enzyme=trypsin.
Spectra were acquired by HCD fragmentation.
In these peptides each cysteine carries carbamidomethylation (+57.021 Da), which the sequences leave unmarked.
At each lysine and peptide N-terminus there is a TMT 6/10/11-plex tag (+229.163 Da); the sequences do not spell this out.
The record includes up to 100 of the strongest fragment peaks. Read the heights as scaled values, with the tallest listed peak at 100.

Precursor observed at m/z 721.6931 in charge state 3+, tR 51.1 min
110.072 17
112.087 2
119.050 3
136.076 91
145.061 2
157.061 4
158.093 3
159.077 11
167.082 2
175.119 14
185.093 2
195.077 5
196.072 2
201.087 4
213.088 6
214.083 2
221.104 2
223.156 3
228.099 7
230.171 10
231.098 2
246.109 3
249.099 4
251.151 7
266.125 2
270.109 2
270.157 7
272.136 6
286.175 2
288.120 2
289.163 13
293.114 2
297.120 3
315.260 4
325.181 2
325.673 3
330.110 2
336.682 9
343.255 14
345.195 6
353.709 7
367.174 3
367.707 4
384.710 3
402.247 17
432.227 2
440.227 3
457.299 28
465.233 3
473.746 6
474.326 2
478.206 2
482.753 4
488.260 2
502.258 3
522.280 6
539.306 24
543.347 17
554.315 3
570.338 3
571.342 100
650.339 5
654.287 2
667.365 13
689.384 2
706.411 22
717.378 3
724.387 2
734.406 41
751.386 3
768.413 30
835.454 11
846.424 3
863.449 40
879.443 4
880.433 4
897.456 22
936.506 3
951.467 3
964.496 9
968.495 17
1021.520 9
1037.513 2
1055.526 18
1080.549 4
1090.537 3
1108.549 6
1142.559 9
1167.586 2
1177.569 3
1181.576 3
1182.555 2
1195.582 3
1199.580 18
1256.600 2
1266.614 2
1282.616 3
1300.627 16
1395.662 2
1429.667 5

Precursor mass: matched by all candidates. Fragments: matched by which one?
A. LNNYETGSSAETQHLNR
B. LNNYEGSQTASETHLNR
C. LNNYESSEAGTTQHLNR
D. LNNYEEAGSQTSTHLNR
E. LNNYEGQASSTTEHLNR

Candidate A, LNNYETGSSAETQHLNR. Matching b and y ions: 26 for A, 12 for B, 17 for C, 12 for D and 12 for E.

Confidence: 0.99
Peak assignments:
ion	m/z
H immonium	110.072
R-17 immonium	112.087
Y immonium	136.076
int. GS	145.061
y1-17	158.093
int. TG	159.077
y1	175.119
int. AE	201.087
int. ET-18	213.088
int. HL-28	223.156
int. TGS-18	228.099
cleaved tag	230.171
int. ET	231.098
int. TGS	246.109
int. HL	251.151
int. QH	266.125
int. ETG-18	270.109
y4^2	270.157
y2-17	272.136
int. ETG	288.120
y2	289.163
int. YE	293.114
a1	315.260
y5-17^2	325.673
b1	343.255
int. TQH	367.174
y6^2	384.710
y3	402.247
y7-18^2	440.227
b2	457.299
y4-17	522.280
y4	539.306
a3	543.347
b3-17	554.315
b3	571.342
y5-17	650.339
y5	667.365
a4	706.411
b4-17	717.378
b4	734.406
y6-17	751.386
y6	768.413
a5	835.454
b5-17	846.424
b5	863.449
y7-18	879.443
y7-17	880.433
y7	897.456
a6	936.506
y8-17	951.467
b6	964.496
y8	968.495
b7	1021.520
y9-18	1037.513
y9	1055.526
a8	1080.549
b8-18	1090.537
b8	1108.549
y10	1142.559
a9	1167.586
b9-18	1177.569
y11-18	1181.576
y11-17	1182.555
b9	1195.582
y11	1199.580
b10	1266.614
y12-18	1282.616
y12	1300.627
b11	1395.662
y13	1429.667